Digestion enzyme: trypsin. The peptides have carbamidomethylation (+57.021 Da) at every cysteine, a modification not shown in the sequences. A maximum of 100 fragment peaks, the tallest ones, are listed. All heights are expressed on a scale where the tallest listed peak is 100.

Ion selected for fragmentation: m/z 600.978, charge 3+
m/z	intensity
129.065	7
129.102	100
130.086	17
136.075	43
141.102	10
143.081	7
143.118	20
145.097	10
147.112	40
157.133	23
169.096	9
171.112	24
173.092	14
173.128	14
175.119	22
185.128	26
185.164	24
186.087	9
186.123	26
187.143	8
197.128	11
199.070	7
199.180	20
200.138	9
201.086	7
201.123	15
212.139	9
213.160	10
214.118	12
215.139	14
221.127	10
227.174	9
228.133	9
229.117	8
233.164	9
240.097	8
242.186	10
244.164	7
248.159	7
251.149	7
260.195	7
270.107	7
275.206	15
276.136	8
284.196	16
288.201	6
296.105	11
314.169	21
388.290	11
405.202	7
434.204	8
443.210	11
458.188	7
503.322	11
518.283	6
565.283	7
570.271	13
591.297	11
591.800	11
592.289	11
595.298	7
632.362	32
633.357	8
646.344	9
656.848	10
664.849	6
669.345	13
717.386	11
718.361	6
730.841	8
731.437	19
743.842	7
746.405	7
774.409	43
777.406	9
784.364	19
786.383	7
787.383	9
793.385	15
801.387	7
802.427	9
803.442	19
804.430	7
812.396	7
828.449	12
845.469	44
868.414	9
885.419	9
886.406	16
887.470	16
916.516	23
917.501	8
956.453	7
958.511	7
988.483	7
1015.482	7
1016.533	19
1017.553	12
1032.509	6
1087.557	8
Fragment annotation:
ion	m/z
y1 +K	147.112
y2 +K	275.206
y3 +I	388.290
y4 +D	503.322
y5 +E	632.362
y6 +V	731.437
y7 +N	845.469
y8 +A	916.516
y9 +T	1017.553
b2 +M(ox)K	276.136
b4 +FF	570.271
b5 +V	669.345
b6 +D	784.364
b7 +T	885.419
b7²⁺	443.210
b8 +A	956.453
y1-H2O	129.102
y1-NH3	130.086
y7-NH3	828.449
b2-CH4SO	212.139
b7-H2O²⁺	434.204
p-NH3³⁺	595.298
internal-NVED	458.188
Rank 1: M(ox)KFFVDTANVEDIKK
Reliability: confident, 99%
Other possibilities: n/a
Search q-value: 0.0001 | Precursor neutral mass: 1799.912 Da | Order not fixed by the main ion series: M1-K2